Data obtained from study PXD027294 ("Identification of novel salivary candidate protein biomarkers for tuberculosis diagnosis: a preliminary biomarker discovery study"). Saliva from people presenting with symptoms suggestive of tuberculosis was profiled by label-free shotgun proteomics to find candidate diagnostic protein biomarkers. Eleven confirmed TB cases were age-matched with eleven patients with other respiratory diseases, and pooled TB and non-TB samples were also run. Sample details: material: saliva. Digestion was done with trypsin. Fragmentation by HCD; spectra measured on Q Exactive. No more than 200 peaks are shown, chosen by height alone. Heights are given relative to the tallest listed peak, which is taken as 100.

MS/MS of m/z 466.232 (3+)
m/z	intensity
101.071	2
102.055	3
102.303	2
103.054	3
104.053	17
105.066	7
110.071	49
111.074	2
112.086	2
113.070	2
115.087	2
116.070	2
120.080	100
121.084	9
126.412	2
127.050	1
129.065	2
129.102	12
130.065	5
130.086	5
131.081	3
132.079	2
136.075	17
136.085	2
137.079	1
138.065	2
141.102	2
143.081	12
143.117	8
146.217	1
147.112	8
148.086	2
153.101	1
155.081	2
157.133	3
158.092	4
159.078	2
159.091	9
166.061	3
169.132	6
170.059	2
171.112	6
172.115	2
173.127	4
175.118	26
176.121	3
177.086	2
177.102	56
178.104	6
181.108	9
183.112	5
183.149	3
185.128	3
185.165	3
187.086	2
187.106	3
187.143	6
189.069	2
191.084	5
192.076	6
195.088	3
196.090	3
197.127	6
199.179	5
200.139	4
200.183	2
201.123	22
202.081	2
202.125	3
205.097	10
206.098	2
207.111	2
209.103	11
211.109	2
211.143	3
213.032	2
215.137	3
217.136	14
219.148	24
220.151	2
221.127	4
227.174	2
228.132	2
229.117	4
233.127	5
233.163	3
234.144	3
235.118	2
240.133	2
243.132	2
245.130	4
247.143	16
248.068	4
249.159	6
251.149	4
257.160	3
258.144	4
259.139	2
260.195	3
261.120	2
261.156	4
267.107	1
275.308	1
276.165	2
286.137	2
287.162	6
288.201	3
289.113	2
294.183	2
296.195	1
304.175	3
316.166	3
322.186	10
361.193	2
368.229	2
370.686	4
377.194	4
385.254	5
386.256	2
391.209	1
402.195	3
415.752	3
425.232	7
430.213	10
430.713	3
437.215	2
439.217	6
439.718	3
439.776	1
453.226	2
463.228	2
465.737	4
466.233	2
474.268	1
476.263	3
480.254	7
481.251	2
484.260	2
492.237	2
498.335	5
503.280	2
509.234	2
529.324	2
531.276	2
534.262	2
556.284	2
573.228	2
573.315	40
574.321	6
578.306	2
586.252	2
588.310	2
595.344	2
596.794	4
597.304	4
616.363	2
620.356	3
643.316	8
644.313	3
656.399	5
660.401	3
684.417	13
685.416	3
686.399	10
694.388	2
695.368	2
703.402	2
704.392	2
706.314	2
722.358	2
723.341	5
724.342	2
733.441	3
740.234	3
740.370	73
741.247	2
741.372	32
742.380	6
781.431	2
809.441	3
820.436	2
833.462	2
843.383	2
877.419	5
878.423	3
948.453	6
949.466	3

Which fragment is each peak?
y1 175.118
y2 276.165
y4 480.254
y5 643.316
y6 740.370
y6++ 370.686
y7 877.419
y7++ 439.217
y8 948.453
y9++ 531.276
y10++ 596.794
b2 205.097
y1-NH3 158.092
y2-NH3 259.139
y4-NH3 463.228
y6-H2O 722.358
y6-NH3 723.341
y7-H2O++ 430.213
b2-H2O 187.086
a2 177.102
precursor+++ 466.233
internal LA-CO 157.133
internal AH-CO 181.108
internal LA 185.128
internal AH 209.103
internal ML-CO 217.136
internal PY-CO 233.127
internal HP 235.118
internal ML 245.130
internal PY 261.120
internal MLA 316.166
internal LAH 322.186
internal MLAH 453.226
imm(M) 104.053
imm(H) 110.071
imm(R-NH3) 112.086
imm(F) 120.080
imm(Y) 136.075
imm(H) iso1 111.074
imm(F) iso1 121.084
imm(Y) iso1 137.079
y1 iso1 176.121
a2 iso1 178.104
b2 iso1 206.098
y7-H2O++ iso1 430.713
y7++ iso1 439.718
y6-NH3 iso1 724.342
y6 iso1 741.372
y6 iso2 742.380
y7 iso1 878.423

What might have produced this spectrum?
GFMLAHPYGFTR
Probability correct: 98%

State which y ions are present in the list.
y1, y2, y4, y5, y6, y7, y8, y9 and y10.

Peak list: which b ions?
b2.

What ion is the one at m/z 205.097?
m/z 205.097 is identified as b2, representing the first 2 residues (GF), charge 1+.